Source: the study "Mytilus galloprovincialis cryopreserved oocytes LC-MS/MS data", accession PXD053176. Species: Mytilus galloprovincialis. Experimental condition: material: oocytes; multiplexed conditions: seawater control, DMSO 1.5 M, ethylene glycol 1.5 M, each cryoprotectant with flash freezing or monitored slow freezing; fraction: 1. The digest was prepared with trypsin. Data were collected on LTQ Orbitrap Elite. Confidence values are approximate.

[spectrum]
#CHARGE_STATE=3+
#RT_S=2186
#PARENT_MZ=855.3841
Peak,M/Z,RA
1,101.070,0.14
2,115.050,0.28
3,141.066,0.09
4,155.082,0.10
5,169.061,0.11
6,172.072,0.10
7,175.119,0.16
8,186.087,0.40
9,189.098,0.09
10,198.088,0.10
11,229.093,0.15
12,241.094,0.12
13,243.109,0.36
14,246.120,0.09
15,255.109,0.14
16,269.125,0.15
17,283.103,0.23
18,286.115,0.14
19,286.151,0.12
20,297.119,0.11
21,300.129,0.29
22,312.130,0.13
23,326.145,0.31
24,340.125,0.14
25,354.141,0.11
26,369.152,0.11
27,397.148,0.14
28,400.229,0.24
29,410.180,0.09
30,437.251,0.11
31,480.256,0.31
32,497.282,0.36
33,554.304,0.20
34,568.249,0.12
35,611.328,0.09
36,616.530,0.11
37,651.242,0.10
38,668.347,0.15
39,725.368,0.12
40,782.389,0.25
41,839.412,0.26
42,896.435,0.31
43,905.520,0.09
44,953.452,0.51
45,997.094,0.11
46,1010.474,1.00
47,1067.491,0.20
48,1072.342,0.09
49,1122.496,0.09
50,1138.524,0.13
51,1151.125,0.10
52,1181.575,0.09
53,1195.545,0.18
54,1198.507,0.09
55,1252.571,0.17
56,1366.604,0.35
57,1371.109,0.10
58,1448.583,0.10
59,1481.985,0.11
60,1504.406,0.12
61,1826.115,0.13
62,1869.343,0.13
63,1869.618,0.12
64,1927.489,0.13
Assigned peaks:
| m/z | ion |
|---|---|
| 175.119 | y1 |
| 400.229 | y3 |
| 497.282 | y4 |
| 554.304 | y5 |
| 611.328 | y6 |
| 668.347 | y7 |
| 725.368 | y8 |
| 782.389 | y9 |
| 839.412 | y10 |
| 896.435 | y11 |
| 953.452 | y12 |
| 1010.474 | y13 |
| 1067.491 | y14 |
| 1195.545 | y15 |
| 1252.571 | y16 |
| 1366.604 | y18 |
| 186.087 | b2 |
| 243.109 | b3 |
| 1198.507 | b17 |
| 286.151 | y2-NH3 |
| 480.256 | y4-NH3 |
| 169.061 | b2-NH3 |
| 297.119 | b4-NH3 |
| 354.141 | b5-NH3 |
| 115.050 | int(GG) |
| 155.082 | int(GP) |
| 172.072 | int(GGG) |
| 229.093 | int(GGGG) |
| 269.125 | int(GGGP) |
| 300.129 | int(GGGQ) |
| 101.070 | Imm-Q |
Likeliest peptide: GQGAGAGAGTGGGGGQGGGGQGGGGGGGGGGPPQR, very high
Chemical formula: C97H154N42O41
Bonds covered: 18 of 34
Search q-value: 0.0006
Protein: 40S ribosomal protein S26 (MGAL_10B021156, A0A8B6EK07)
Location: 112-146
Species: Mytilus galloprovincialis
Measured neutral mass: 2563.130 Da